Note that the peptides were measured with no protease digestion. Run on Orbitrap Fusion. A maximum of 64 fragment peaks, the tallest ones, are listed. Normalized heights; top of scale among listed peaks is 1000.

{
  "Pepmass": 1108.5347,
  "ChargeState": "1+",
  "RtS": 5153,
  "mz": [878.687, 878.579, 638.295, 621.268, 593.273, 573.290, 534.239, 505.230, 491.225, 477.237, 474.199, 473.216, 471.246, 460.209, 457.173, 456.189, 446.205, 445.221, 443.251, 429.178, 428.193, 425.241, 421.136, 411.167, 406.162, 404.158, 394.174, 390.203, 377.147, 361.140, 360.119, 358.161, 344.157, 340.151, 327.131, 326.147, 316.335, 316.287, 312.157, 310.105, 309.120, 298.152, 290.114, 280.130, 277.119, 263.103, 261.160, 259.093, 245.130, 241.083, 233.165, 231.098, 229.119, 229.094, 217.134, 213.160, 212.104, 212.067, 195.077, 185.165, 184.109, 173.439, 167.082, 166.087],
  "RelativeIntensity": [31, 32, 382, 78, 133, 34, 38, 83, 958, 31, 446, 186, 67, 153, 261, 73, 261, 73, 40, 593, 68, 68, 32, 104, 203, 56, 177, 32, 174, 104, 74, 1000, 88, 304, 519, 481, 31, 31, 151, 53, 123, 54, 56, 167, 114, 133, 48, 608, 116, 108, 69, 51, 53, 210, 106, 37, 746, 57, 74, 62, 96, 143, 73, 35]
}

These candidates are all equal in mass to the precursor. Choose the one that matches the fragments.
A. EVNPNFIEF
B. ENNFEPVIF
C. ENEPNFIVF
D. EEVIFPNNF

D - EEVIFPNNF. Count the b and y ions that match: 2 for A, 1 for B, 1 for C and 8 for D.

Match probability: 99%
Explained peaks: 166.087 is y1 | 231.098 is a2 | 259.093 is b2 | 280.130 is y2 | 326.147 is int PNN | 358.161 is b3 | 394.174 is y3 | 443.251 is a4 | 471.246 is b4 | 473.216 is y4-H2O | 474.199 is y4-NH3 | 491.225 is y4 | 621.268 is y5-NH3 | 638.295 is y5